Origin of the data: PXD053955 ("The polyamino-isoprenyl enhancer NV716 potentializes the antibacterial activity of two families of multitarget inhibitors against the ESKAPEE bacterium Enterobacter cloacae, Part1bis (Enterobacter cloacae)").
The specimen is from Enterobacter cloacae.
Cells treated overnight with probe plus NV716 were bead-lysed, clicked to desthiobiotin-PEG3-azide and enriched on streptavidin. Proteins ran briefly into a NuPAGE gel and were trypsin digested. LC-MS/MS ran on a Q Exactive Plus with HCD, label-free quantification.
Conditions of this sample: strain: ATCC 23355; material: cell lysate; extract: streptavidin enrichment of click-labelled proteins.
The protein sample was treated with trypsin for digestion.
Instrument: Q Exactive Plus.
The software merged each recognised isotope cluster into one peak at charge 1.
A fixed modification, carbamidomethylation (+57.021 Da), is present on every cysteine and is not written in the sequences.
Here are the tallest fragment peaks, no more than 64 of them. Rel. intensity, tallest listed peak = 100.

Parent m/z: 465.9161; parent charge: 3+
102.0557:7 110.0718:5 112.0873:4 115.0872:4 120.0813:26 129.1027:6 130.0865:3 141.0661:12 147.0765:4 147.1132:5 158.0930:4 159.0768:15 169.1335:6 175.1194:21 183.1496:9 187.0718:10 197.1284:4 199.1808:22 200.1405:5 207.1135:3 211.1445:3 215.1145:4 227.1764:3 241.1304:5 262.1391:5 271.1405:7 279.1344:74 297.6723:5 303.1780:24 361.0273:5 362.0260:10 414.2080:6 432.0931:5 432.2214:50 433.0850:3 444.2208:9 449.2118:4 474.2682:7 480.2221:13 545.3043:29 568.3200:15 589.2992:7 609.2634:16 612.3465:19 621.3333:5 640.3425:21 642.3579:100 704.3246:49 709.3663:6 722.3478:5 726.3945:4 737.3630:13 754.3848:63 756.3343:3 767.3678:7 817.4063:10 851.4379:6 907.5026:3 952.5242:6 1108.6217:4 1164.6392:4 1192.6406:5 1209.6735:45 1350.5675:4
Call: GETRPVNPLEQR, probability 99%
Modified residues: none
Formula: C58H98N20O20
Theoretical neutral mass: 1394.7266 Da
Explained intensity: 57%
Backbone bonds with an ion: 10 of 11
Precursor neutral mass: 1394.726 Da
Order not fixed by the main ion series: G1-E2
Labelled peaks: 175.1194 [y1], 303.1780 [y2], 432.2214 [y3], 545.3043 [y4], 642.3579 [y5], 952.5242 [y8], 1108.6217 [y9], 1209.6735 [y10], 187.0718 [b2], 444.2208 [b4], 271.1405 [b5(2+)], 640.3425 [b6], 754.3848 [b7], 851.4379 [b8], 158.0930 [y1-NH3], 414.2080 [y3-H2O], 1192.6406 [y10-NH3], 737.3630 [b7-NH3], 159.0768 [a2], 612.3465 [a6], 726.3945 [a7], 169.1335 [internal PV-CO], 183.1496 [internal PL-CO], 197.1284 [internal PV], 211.1445 [internal PL], 102.0557 [imm E], 112.0873 [imm R-NH3]